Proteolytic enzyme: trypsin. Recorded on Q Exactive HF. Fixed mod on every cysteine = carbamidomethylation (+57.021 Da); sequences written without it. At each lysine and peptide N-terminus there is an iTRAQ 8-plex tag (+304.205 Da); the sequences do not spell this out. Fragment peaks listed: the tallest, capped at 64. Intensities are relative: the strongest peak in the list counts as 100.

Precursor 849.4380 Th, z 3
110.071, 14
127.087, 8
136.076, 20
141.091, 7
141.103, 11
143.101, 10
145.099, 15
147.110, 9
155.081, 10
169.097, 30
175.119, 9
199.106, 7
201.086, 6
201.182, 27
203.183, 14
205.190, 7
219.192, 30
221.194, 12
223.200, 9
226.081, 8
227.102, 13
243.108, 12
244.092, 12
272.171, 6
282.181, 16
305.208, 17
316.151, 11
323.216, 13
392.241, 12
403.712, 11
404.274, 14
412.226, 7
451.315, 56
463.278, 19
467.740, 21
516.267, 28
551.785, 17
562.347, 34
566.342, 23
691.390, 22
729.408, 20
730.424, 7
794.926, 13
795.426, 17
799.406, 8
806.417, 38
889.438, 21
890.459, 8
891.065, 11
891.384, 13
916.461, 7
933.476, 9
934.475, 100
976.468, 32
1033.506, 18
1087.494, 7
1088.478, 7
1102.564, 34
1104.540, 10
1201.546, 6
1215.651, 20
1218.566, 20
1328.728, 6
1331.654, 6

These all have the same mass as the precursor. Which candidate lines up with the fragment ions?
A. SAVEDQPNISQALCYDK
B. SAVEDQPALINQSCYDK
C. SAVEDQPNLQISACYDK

B; SAVEDQPALINQSCYDK.

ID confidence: 99%
Fragment matches:
| m/z | ion |
|---|---|
| 136.076 | Imm-Y |
| 141.103 | internal-PA-CO |
| 169.097 | internal-PA |
| 243.108 | internal-NQ |
| 244.092 | internal-DQ |
| 282.181 | internal-PAL |
| 392.241 | b1 |
| 451.315 | y1 |
| 463.278 | b2 |
| 562.347 | b3 |
| 566.342 | y2 |
| 691.390 | b4 |
| 729.408 | y3 |
| 806.417 | b5 |
| 889.438 | y4 |
| 916.461 | b6-H2O |
| 934.475 | b6 |
| 976.468 | y5 |
| 1033.506 | y15-H2O^2 |
| 1087.494 | y6-NH3 |
| 1102.564 | b8 |
| 1104.540 | y6 |
| 1201.546 | y7-NH3 |
| 1215.651 | b9 |
| 1218.566 | y7 |
| 1328.728 | b10 |
| 1331.654 | y8 |